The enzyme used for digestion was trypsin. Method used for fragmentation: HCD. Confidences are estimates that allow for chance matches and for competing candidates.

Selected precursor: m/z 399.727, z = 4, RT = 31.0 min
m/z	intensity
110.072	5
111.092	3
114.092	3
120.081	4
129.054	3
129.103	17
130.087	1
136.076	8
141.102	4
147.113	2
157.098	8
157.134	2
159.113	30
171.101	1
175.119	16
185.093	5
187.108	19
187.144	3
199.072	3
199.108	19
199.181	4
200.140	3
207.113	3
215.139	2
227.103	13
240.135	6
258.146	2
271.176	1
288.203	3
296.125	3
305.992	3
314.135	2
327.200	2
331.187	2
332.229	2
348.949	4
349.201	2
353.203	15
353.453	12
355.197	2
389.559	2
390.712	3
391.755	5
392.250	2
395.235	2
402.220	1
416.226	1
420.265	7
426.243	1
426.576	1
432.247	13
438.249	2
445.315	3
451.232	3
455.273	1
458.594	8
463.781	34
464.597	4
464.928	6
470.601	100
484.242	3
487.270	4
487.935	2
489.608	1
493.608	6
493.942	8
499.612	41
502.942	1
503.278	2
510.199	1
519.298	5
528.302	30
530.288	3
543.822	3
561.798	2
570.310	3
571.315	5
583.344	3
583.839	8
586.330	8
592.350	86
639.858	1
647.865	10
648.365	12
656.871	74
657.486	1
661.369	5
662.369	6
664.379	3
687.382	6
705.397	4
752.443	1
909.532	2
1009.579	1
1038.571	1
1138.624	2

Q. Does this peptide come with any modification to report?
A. The answer is no.

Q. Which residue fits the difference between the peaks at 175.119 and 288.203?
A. gap=113.084; residue=leucine or isoleucine (L/I); residue mass=113.084

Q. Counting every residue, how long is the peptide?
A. It contains 14 residues.

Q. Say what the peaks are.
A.
m/z 470.601: y12+++
m/z 592.350: y10++
m/z 656.871: y11++
m/z 499.612: y13+++
m/z 463.781: y8++
m/z 159.113: a2
m/z 528.302: y9++
m/z 187.108: b2
m/z 199.108: int(PE-CO)
m/z 175.119: y1
m/z 353.203: y12++++
m/z 227.103: int(PE)
m/z 353.453: y12++++ 13C
m/z 648.365: y11-H2O++ 13C
m/z 647.865: y11-H2O++
m/z 583.839: y10-NH3++
m/z 157.098: int(SP-CO)
m/z 420.265: y7++
m/z 240.135: int(EK-H2O)
m/z 391.755: y6++
m/z 519.298: y9-H2O++
m/z 185.093: int(SP)
m/z 705.397: y12++
m/z 484.242: int(PEKE)
m/z 288.203: y2
m/z 296.125: int(SPE-H2O)
m/z 583.344: y10-H2O++
m/z 438.249: y11+++
m/z 909.532: y8-NH3
m/z 395.235: y10+++
m/z 314.135: int(SPE)
m/z 258.146: int(EK)
m/z 355.197: int(PEK)
m/z 1038.571: y9-NH3
m/z 271.176: y2-NH3

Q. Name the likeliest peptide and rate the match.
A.
* VSPEKESGPRQILR (0.99)